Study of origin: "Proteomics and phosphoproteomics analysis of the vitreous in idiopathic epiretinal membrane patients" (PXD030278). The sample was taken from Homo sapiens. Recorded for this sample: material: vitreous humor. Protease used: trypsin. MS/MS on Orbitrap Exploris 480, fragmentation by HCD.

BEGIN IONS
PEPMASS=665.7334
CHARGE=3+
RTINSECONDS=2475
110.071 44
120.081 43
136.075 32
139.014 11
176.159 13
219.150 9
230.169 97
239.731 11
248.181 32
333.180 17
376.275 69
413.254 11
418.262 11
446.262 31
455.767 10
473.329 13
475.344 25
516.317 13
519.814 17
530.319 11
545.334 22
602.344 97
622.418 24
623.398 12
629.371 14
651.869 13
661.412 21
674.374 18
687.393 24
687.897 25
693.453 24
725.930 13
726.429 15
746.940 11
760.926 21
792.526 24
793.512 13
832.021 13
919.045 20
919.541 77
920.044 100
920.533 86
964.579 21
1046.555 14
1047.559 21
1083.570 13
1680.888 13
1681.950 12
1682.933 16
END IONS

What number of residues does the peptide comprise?
Number of residues: 12.

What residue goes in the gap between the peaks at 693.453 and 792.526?
The distance between the peaks is 99.073, which fits the residue mass of valine (V), 99.068.

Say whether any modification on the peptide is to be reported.
Yes, the peptide is modified: a TMT 6/10/11-plex tag on the N-terminus, a TMT 6/10/11-plex tag on K5 and a TMT 6/10/11-plex tag on K12.

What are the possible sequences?
[+229.1629]-CLVEK[+229.1629]GDVAFVK[+229.1629]
Chance of being right: 99%

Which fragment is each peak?
imm(F) at 120.081; intact tag at 230.169; b1 at 333.180; y1 at 376.275; a2 at 418.262; b2 at 446.262; y2 at 475.344; b5^2 at 516.317; b3 at 545.334; b7^2 at 602.344; y3 at 622.418; b8^2 at 651.869; y8^2 at 661.412; b4 at 674.374; b9^2 at 687.393; b9^2 13C at 687.897; y4 at 693.453; y9^2 at 725.930; y9^2 13C at 726.429; b10^2 at 760.926; y5 at 792.526; y11^2 at 832.021; y7 at 964.579

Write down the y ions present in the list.
y1, y2, y3, y4, y5, y7, y8, y9 and y11.

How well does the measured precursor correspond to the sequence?
The calculated m/z is 665.7354, so the error is -3.0 ppm.

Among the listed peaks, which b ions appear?
b1, b2, b3, b4, b5, b7, b8, b9 and b10.

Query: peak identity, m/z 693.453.
m/z 693.453 is assigned as y4, that is, the last 4 residues (AFVK), charge 1+.